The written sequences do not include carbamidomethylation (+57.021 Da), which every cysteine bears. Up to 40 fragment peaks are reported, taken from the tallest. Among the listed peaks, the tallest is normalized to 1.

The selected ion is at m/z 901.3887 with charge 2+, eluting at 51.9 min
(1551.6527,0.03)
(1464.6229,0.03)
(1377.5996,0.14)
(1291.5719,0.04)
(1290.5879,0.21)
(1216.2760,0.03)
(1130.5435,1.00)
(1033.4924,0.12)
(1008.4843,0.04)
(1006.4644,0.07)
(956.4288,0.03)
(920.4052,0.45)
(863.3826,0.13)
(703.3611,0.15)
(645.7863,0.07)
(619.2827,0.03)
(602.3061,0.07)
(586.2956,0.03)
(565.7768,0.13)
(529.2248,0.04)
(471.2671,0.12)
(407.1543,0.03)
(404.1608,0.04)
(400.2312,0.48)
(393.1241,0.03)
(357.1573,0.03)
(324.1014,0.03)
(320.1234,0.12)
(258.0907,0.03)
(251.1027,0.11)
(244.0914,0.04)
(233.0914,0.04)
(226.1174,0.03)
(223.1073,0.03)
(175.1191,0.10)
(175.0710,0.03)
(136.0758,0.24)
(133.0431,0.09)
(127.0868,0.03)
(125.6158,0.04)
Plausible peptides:
  YSSSSCPLGCTMAPGAR - 0.99
Elemental formula: C72H116N22O26S3
Precursor error: +2.0 ppm
Explained intensity: 89%
Bonds covered: 13 of 16
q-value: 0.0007
From protein: Keratin, type I cuticular Ha8 (KRT38, O76015)
Position in protein: 5-21
Organism: Homo sapiens
Order taken from the database: Y1-S2, P14-A16
Peak labels:
(1551.6527,0.03) (y15)
(1464.6229,0.03) (y14)
(1377.5996,0.14) (y13)
(1291.5719,0.04) (none)
(1290.5879,0.21) (y12)
(1216.2760,0.03) (none)
(1130.5435,1.00) (y11)
(1033.4924,0.12) (y10)
(1008.4843,0.04) (none)
(1006.4644,0.07) (none)
(956.4288,0.03) (none)
(920.4052,0.45) (y9)
(863.3826,0.13) (y8)
(703.3611,0.15) (y7)
(645.7863,0.07) (y12^2)
(619.2827,0.03) (none)
(602.3061,0.07) (y6)
(586.2956,0.03) (none)
(565.7768,0.13) (y11^2)
(529.2248,0.04) (none)
(471.2671,0.12) (y5)
(407.1543,0.03) (b4-H2O)
(404.1608,0.04) (none)
(400.2312,0.48) (y4)
(393.1241,0.03) (int. CTM)
(357.1573,0.03) (int. MAPG)
(324.1014,0.03) (none)
(320.1234,0.12) (b3-H2O)
(258.0907,0.03) (int. CP)
(251.1027,0.11) (b2)
(244.0914,0.04) (none)
(233.0914,0.04) (b2-H2O)
(226.1174,0.03) (int. APG)
(223.1073,0.03) (a2)
(175.1191,0.10) (y1)
(175.0710,0.03) (int. SS)
(136.0758,0.24) (imm Y)
(133.0431,0.09) (imm C(cam))
(127.0868,0.03) (none)
(125.6158,0.04) (none)

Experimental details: The sample was prepared from Homo sapiens. The sample was digested using trypsin. Measured on Q Exactive Plus (HCD).